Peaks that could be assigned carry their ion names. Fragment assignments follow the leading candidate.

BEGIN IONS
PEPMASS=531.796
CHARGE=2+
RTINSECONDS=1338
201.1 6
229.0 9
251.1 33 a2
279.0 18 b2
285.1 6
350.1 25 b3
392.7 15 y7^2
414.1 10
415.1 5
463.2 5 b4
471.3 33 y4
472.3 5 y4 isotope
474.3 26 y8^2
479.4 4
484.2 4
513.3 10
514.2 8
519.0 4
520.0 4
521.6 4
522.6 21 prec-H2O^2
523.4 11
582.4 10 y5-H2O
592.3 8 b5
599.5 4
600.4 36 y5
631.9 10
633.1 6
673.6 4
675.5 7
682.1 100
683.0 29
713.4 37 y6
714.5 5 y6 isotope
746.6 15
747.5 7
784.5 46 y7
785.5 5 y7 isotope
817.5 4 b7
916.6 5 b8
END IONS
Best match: DYALEPKVK (confident, 99%)
Molecular formula: C49H79N11O15 | Calculated monoisotopic mass: 1061.5757 Da | Cleavages seen: 7 of 8 | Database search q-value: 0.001 | Organism: Bacillus subtilis | Order taken from the database: P6-K7

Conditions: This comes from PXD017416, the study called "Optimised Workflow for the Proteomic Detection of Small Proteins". The sample derives from Bacillus subtilis subsp. subtilis str. 168. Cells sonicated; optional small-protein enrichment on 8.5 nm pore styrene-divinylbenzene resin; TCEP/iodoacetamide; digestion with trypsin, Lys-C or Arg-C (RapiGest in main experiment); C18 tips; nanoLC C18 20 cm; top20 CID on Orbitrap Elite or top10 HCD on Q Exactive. Conditions of this sample: strain: 168 trp+; material: cells (intracellular proteins); extract: Arg-C digest; method: LTQ Orbitrap Elite, CID. The proteins were cleaved with trypsin. Precursor fragmentation: CID. Expect fragment mass errors of up to 0.5 m/z.